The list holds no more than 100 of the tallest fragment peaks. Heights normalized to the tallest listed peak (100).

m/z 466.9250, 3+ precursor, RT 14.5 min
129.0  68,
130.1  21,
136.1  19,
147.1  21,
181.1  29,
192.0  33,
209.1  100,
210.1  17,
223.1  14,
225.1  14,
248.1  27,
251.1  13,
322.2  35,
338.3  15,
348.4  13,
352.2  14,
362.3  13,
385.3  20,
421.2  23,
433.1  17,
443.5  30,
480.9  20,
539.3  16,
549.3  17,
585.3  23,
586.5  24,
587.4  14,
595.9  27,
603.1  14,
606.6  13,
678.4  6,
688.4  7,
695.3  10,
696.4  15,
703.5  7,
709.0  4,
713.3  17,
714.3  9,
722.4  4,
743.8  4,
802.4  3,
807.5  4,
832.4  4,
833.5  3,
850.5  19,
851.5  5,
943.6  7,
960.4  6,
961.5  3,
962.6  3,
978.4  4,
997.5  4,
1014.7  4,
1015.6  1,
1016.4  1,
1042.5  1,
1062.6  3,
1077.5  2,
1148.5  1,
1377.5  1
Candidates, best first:
1) AHLVQHQSIHTK (prob. 0.99)
PTMs: none | Formula: C61H99N21O17 | Mass error: +0.3 ppm | Backbone bonds with an ion: 10 of 11 | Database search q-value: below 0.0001 | Protein: Zinc finger protein 655 (ZNF655, Q8N720) | Location: 477-488 | Observed mass: 1397.753 Da
Interpreted peaks:
mz,ion
129.0,y1-H2O
147.1,y1
181.1,a2
192.0,b2-NH3
209.1,b2
248.1,y2
322.2,b3
348.4,y6-H2O 2+
385.3,y3
421.2,b4
443.5,y11 3+
480.9,y8-H2O 2+
539.3,y9 2+
549.3,b5
585.3,y5
595.9,y10 2+
696.4,y6-NH3
713.3,y6
714.3,y6 isotope
832.4,y7-H2O
850.5,y7
851.5,y7 isotope
960.4,y8-H2O
978.4,y8
997.5,b9-NH3
1014.7,b9
1015.6,b9 isotope
1077.5,y9

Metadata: organism=Homo sapiens. Proteolysis was carried out with trypsin. Acquisition details: instrument Orbitrap Fusion, fragmentation HCD. Fragment tolerance: 0.5 m/z.